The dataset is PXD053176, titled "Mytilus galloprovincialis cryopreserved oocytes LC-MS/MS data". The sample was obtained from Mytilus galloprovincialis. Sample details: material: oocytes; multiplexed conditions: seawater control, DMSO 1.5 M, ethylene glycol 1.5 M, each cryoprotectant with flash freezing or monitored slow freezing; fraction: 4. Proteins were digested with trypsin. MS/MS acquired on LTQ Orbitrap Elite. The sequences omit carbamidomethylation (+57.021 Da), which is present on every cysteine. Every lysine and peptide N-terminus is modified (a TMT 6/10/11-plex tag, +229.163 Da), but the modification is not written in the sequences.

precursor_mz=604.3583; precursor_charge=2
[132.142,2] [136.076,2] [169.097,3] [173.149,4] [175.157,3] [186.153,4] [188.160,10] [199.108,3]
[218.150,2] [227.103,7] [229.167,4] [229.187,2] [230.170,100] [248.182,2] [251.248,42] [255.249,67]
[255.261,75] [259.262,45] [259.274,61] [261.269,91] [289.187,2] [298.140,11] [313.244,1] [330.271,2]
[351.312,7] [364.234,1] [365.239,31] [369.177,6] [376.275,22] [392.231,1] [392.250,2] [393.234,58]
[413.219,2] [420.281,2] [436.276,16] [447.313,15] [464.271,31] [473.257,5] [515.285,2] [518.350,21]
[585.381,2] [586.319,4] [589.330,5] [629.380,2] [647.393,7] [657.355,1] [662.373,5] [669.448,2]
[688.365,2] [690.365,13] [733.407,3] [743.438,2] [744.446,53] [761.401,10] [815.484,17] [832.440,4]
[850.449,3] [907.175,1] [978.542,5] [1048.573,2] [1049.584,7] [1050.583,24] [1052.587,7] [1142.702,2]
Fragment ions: 136.08 imm Y, 230.17 cleaved tag, 298.14 internal-APE, 365.24 a1, 369.18 internal-APEA, 376.28 y1, 393.23 b1, 436.28 a2, 447.31 y2, 464.27 b2, 518.35 y3, 629.38 y4-H2O, 647.39 y4, 662.37 a4, 690.37 b4, 733.41 a5, 744.45 y5, 761.40 b5, 815.48 y6, 832.44 b6
Peptide call: YAPEAAK
Reliability: near certain
Calculated mass: 1206.7014 Da
Error: +0.5 ppm
Bonds covered: 6 of 6
Protein: Mesencephalic astrocyte-derived neurotrophic factor homolog (MGAL_10B080209, A0A8B6DAP3)
Organism: Mytilus galloprovincialis
Neutral mass: 1206.702 Da
Residues the ladder does not order: none